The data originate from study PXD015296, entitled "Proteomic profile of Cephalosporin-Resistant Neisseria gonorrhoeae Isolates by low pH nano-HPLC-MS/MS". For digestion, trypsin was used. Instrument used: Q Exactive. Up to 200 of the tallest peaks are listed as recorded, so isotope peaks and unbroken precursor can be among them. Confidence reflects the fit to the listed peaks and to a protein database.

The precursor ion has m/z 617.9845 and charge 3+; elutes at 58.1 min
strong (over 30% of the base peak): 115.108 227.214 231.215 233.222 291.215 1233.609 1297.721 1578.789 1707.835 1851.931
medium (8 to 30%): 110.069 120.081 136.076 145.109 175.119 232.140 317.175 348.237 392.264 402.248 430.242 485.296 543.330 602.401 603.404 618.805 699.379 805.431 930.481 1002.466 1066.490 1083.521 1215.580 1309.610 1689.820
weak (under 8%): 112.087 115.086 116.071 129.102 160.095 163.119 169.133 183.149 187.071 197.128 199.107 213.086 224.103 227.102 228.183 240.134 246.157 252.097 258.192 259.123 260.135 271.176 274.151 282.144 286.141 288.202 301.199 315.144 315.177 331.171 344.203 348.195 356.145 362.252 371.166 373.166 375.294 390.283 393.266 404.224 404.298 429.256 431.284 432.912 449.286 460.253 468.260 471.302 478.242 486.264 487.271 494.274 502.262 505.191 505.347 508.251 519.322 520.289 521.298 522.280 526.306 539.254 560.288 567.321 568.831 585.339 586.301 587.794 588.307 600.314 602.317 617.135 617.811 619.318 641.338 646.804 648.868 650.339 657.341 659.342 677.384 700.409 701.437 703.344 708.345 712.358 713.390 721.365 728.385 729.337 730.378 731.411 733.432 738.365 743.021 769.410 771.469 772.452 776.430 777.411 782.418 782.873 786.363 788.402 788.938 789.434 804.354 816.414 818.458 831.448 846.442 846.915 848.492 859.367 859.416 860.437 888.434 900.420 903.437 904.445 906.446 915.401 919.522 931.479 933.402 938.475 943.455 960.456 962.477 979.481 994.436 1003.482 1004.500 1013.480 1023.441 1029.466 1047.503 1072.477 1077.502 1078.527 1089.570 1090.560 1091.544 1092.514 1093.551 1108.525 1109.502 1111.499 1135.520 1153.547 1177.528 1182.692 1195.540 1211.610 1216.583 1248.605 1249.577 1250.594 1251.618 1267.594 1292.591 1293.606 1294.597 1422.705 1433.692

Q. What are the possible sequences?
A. (itraq4)-EGVLPEYDRETMLR
Match confidence: very high, 99%

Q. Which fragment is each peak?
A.
175.119 y1
288.202 y2
520.289 y4
805.431 y6
1083.521 y8
1309.610 y10
1422.705 y11
1578.789 y13
274.151 b1
331.171 b2
430.242 b3
543.330 b4
769.410 b6
1047.503 b8
602.317 b9++
1433.692 b11
782.873 b12++
271.176 y2-NH3
788.402 y6-NH3
903.437 y7-NH3
1066.490 y8-NH3
1195.540 y9-NH3
1292.591 y10-NH3
646.804 y10-NH3++
703.344 y11-NH3++
708.345 b11-H2O++
246.157 a1
402.248 a3
1851.931 precursor
505.191 PEYD internal
112.087 immonium R-NH3
136.076 immonium Y
145.109 whole tag
115.108 tag reporter
521.298 y4 isotope
904.445 y7-NH3 isotope
1293.606 y10-NH3 isotope

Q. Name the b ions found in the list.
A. b1, b2, b3, b4, b6, b8, b9, b11 and b12.

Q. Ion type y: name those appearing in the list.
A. y1, y2, y4, y6, y8, y10, y11 and y13.